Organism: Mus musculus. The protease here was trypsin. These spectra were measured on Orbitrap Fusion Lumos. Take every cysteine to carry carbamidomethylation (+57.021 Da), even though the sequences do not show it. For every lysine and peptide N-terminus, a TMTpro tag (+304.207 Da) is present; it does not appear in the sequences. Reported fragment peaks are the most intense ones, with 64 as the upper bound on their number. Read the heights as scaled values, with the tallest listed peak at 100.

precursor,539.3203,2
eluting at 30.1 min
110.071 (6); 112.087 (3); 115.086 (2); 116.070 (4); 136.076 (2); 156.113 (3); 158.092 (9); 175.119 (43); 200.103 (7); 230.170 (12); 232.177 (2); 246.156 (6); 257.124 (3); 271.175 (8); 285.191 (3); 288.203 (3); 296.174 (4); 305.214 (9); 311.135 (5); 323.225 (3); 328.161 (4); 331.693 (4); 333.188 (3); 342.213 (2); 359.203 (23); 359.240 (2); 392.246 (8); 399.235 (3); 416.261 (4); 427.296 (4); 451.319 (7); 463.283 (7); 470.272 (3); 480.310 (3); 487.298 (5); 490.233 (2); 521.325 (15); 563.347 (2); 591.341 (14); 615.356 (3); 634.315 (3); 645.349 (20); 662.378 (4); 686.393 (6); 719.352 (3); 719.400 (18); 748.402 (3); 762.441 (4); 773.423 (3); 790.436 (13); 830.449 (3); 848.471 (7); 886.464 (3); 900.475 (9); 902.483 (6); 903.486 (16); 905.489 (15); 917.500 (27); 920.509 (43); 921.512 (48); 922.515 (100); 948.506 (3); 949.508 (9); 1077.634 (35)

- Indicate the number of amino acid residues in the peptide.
  The peptide is 8 residues long.

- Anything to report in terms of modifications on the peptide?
  No modifications to list.

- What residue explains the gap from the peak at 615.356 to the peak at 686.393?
  The match is alanine (A): gap 71.037, residue mass 71.037.

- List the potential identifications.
  SAQAGAIR - confident, 99%

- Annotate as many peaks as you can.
  175.12 y_1+
288.20 y_2+
359.24 y_3+
416.26 y_4+
487.30 y_5+
615.36 y_6+
686.39 y_7+
392.25 b_1+
463.28 b_2+
591.34 b_3+
662.38 b_4+
719.40 b_5+
790.44 b_6+
158.09 y_1-NH3+
271.18 y_2-NH3+
342.21 y_3-NH3+
399.24 y_4-NH3+
470.27 y_5-NH3+
645.35 b_4-NH3+
563.35 a_3+
762.44 a_6+
1077.63 precursor+
200.10 int. AGA
257.12 int. QAG
328.16 int. AQAG
112.09 immonium R-NH3
305.21 intact tag

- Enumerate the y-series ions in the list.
  y1, y2, y3, y4, y5, y6 and y7.